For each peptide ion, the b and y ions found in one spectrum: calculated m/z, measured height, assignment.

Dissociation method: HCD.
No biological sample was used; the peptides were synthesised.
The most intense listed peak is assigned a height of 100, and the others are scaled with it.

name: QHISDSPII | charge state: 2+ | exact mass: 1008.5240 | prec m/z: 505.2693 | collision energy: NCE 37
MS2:
m/z=132.102 rel=62 label=y(1)
m/z=266.125 rel=31 label=b(2)
m/z=379.209 rel=36 label=b(3)
m/z=581.268 rel=15 label=b(5)
m/z=668.300 rel=100 label=b(6)
END

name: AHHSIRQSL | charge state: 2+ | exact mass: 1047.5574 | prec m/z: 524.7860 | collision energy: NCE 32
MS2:
m/z=110.071 rel=13 label=imm(H)
m/z=209.103 rel=60 label=b(2)
m/z=346.162 rel=9 label=b(3)
m/z=420.738 rel=35 label=y(7)++
m/z=489.267 rel=16 label=y(8)++
m/z=616.378 rel=6 label=y(5)
m/z=703.410 rel=48 label=y(6)
m/z=840.469 rel=100 label=y(7)
END

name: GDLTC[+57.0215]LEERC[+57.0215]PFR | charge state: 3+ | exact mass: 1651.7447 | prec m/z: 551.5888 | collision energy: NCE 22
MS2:
m/z=173.056 rel=6 label=b(2)
m/z=175.119 rel=1 label=y(1)
m/z=286.140 rel=8 label=b(3)
m/z=368.190 rel=1 label=y(5)++
m/z=387.187 rel=7 label=b(4)
m/z=419.240 rel=2 label=y(3)
m/z=432.711 rel=5 label=y(6)++
m/z=497.232 rel=9 label=y(7)++
m/z=547.218 rel=1 label=b(5)
m/z=553.774 rel=15 label=y(8)++
m/z=579.271 rel=1 label=y(4)
m/z=633.790 rel=78 label=y(9)++
m/z=660.302 rel=1 label=b(6)
m/z=684.313 rel=100 label=y(10)++
m/z=740.855 rel=31 label=y(11)++
m/z=789.345 rel=1 label=b(7)
END